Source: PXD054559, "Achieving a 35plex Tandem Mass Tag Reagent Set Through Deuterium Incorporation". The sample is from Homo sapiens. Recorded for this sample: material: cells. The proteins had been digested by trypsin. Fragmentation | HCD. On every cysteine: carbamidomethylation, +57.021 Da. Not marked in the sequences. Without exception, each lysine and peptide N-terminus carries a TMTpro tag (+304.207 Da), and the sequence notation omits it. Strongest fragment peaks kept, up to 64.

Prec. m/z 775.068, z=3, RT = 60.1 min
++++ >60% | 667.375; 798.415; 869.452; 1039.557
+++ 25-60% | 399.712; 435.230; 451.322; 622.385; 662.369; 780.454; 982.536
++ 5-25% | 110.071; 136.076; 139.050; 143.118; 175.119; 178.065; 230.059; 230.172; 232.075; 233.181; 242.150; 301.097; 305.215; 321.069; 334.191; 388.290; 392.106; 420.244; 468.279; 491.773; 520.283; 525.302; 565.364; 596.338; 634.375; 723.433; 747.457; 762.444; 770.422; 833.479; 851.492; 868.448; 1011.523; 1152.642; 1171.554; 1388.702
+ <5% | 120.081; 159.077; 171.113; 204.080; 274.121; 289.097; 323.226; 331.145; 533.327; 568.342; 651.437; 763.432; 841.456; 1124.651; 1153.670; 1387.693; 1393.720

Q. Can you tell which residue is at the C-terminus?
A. Lysine (K)

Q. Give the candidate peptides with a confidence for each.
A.
1. YGAAMALGICCAGTGNK (99%)

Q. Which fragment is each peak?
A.
m/z 869.452: b6
m/z 667.375: b4
m/z 798.415: b5
m/z 1039.557: b8
m/z 622.385: y3
m/z 780.454: y5
m/z 451.322: y1
m/z 982.536: b7
m/z 596.338: b3
m/z 723.433: y4
m/z 565.364: y2
m/z 851.492: y6
m/z 305.215: tag ion
m/z 1152.642: b9
m/z 321.069: internal-CC
m/z 1011.523: y7
m/z 468.279: b1
m/z 1171.554: y8
m/z 762.444: y5-H2O
m/z 392.106: internal-CCA
m/z 136.076: immonium Y
m/z 525.302: b2
m/z 770.422: a5
m/z 833.479: y6-H2O
m/z 143.118: internal-LG-CO
m/z 242.150: internal-ALG
m/z 232.075: internal-CA
m/z 841.456: a6
m/z 763.432: y5-NH3
m/z 204.080: internal-CA-CO
m/z 1124.651: a9
m/z 171.113: internal-LG
m/z 274.121: internal-IC
m/z 159.077: internal-GT
m/z 289.097: internal-CAG
m/z 331.145: internal-GIC
m/z 568.342: a3